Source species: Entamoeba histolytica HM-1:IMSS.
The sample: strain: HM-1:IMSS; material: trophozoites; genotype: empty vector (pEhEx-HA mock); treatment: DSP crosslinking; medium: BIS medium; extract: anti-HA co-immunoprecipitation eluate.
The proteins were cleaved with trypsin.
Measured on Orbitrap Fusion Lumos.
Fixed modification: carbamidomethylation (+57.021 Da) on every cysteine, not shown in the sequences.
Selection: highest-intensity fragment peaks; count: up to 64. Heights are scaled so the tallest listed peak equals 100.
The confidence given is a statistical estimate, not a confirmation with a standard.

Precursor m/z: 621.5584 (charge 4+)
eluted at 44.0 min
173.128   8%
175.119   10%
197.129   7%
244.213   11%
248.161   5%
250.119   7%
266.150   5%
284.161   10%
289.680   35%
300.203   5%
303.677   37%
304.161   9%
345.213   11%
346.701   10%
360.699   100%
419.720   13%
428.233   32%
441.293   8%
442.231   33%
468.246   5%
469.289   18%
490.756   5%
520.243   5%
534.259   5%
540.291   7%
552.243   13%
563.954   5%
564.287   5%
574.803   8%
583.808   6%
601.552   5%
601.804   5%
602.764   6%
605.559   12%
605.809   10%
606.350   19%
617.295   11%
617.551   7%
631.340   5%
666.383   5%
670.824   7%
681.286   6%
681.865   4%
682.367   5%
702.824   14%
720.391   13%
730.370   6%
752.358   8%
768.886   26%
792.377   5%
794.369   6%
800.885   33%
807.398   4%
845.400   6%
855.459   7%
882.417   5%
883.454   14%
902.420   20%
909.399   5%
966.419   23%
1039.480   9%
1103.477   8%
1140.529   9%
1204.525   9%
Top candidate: RLQAHNYPVSITHGDLTM[+15.9949]EER
ID confidence: confident, 99%
Runners-up: none
Mods: oxidation on M18 | Elemental formula: C105H167N33O35S | Precursor error: +0.9 ppm | Share of listed intensity explained: 77% | From protein: RNA helicase (EHI_093900, C4LYI1) | Location: 276-296 | Neutral mass: 2482.204 Da | Residues whose order the peaks leave open: R1-A4, T17-E19
Labelled peaks: 175.12 [y1+], 197.13 [int(PV)], 266.15 [int(PVS-H2O)], 284.16 [int(PVS)], 303.68 [b5++], 304.16 [y2+], 360.70 [b6++], 441.29 [a4+], 442.23 [b7++], 469.29 [b4+], 490.76 [b8++], 520.24 [y9-CH4SO++], 534.26 [y14+++], 540.29 [b9++], 552.24 [y9++], 563.95 [b15+++], 564.29 [b15+++ isotope], 574.80 [b10-H2O++], 583.81 [b10++], 602.76 [y10++], 605.56 [parent-CH4SO++++], 605.81 [parent-CH4SO++++ isotope], 606.35 [b5+], 631.34 [b11-H2O++], 670.82 [y12-CH4SO++], 681.29 [y5+], 681.87 [b12-H2O++], 682.37 [b12-H2O++ isotope], 702.82 [y12++], 720.39 [b6+], 730.37 [y6-CH4SO+], 752.36 [y13++], 768.89 [y14-CH4SO++], 792.38 [y14-NH3++], 794.37 [y6+], 800.89 [y14++], 845.40 [y7-CH4SO+], 855.46 [a7+], 882.42 [y15++], 883.45 [b7+], 902.42 [y8-CH4SO+], 909.40 [y7+], 966.42 [y8+], 1039.48 [y9-CH4SO+], 1103.48 [y9+], 1140.53 [y10-CH4SO+], 1204.53 [y10+]